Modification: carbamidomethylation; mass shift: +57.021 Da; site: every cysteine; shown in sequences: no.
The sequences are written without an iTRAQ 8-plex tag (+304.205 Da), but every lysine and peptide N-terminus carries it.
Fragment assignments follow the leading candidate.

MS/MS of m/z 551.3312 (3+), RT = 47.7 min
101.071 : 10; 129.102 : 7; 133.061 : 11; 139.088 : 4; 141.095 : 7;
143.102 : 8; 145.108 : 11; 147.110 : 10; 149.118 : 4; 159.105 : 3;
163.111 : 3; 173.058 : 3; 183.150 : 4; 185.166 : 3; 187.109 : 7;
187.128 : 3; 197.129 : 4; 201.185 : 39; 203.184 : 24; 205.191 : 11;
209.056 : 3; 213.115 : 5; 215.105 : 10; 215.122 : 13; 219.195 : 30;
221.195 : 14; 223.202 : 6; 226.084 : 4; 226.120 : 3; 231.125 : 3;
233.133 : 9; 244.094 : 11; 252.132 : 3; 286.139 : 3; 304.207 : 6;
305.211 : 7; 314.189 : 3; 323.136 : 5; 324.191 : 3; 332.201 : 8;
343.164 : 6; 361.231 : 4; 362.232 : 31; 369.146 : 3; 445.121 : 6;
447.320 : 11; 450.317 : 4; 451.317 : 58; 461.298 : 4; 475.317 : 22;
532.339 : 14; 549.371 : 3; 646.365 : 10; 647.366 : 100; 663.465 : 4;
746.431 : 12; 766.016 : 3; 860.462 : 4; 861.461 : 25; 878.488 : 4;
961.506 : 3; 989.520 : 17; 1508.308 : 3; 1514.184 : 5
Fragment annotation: {"451.317": "y1", "663.465": "y3", "362.232": "b1", "475.317": "b2", "532.339": "b3", "647.366": "b4", "746.431": "b5", "861.461": "b6", "989.520": "b7", "447.320": "a2", "173.058": "int(GD)", "187.109": "int(DV-CO)", "215.105": "int(DV)", "244.094": "int(DQ)", "286.139": "int(LGD)", "343.164": "int(VDQ)", "101.071": "immonium Q", "305.211": "cleaved tag"}
Peptide: GLGDVDQLVK
Match confidence: 99%
Next best: none
Chemical formula: C59[13C]14H126N18[15N]2O22
Monoisotopic mass: 1650.9766 Da
Intensity explained: 52%
Cleavages seen: 8 of 9
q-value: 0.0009
Observed mass: 1650.972 Da
Residues the ladder does not order: L8-V9

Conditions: Source species: Rattus rattus. The sample: material: INS-1E insulinoma cells; strain: INS-1E. Proteolytic enzyme: trypsin. Tandem mass spectra were obtained on LTQ Orbitrap Velos by means of HCD fragmentation.